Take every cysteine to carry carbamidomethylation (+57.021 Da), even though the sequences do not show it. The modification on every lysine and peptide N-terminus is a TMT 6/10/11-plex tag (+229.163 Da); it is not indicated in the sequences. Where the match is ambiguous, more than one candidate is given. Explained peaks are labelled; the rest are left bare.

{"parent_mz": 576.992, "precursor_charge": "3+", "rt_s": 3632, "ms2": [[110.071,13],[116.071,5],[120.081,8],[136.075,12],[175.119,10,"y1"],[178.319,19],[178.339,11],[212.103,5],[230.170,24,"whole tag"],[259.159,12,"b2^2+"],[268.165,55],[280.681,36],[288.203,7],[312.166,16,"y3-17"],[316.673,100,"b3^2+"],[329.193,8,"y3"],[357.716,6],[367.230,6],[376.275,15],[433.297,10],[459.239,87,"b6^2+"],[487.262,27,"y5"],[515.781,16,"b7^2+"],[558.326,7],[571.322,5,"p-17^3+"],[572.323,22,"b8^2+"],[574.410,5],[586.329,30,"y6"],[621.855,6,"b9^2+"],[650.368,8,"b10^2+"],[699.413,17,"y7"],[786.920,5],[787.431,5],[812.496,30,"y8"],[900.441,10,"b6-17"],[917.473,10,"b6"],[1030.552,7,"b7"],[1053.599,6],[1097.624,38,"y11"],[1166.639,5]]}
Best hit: MRN[Deamidated]GIDILVGTPGR
Confidence: 0.99
Alternative assignments: nothing close
Calculated mass: 1727.9555 Da
Intensity explained: 67%
From protein: Nucleolar RNA helicase 2 (DDX21, Q9NR30)
Position in protein: 305-318

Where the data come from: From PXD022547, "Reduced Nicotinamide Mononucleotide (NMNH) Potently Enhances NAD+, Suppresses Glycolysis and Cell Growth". Sample from Homo sapiens. Experimental condition: material: cultured cells. The protease used was trypsin. Instrument: Orbitrap Fusion Lumos, HCD.